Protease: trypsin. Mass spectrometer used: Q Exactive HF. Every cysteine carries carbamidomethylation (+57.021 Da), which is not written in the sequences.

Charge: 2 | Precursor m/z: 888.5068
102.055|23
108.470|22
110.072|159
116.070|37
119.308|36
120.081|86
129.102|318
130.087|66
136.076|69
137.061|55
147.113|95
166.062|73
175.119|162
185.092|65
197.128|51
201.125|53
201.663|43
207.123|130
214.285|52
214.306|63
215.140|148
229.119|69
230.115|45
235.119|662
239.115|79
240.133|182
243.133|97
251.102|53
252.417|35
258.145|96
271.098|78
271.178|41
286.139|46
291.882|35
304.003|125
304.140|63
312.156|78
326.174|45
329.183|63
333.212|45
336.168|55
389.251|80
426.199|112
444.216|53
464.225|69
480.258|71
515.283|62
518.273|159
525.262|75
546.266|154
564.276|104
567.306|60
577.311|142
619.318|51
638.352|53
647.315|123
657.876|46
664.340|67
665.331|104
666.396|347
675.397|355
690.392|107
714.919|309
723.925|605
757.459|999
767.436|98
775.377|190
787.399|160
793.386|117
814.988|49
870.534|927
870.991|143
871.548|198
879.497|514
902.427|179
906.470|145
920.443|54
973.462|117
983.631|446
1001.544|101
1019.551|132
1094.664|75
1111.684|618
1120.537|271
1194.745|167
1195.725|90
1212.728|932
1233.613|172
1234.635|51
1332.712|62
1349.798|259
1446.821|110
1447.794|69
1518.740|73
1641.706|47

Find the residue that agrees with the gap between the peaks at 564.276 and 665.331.
The two peaks differ by 101.055; this matches threonine (T), residue mass 101.048.

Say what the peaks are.
102.055 is a1 | 110.072 is imm(H) | 175.119 is y1 | 185.092 is internal SP | 201.125 is internal LS | 207.123 is internal PH-CO | 215.140 is a2 | 230.115 is internal TQ | 235.119 is internal PH | 239.115 is internal HT | 243.133 is b2 | 271.178 is y2-NH3 | 312.156 is b3-H2O | 336.168 is internal PHT | 389.251 is y3 | 464.225 is internal PHTQ | 480.258 is internal HTQI | 546.266 is b5-H2O | 564.276 is b5 | 577.311 is internal PHTQI | 647.315 is b6-H2O | 665.331 is b6 | 666.396 is y12-H2O(2+) | 675.397 is y12(2+) | 690.392 is internal PHTQIL | 714.919 is y13-H2O(2+) | 723.925 is y13(2+) | 757.459 is y7 | 767.436 is y14(2+) | 775.377 is b7-H2O | 793.386 is b7 | 814.988 is y15-H2O(2+) | 870.534 is y8 | 879.497 is parent-H2O(2+) | 906.470 is b8 | 983.631 is y9 | 1001.544 is b9-H2O | 1019.551 is b9 | 1094.664 is y10-NH3 | 1111.684 is y10 | 1212.728 is y11 | 1349.798 is y12 | 1446.821 is y13

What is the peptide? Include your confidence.
ELSPHTQILPSALTLR [0.99]

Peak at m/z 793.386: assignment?
The peak at m/z 793.386 belongs to b7, i.e. the first 7 residues (ELSPHTQ), charge 1+.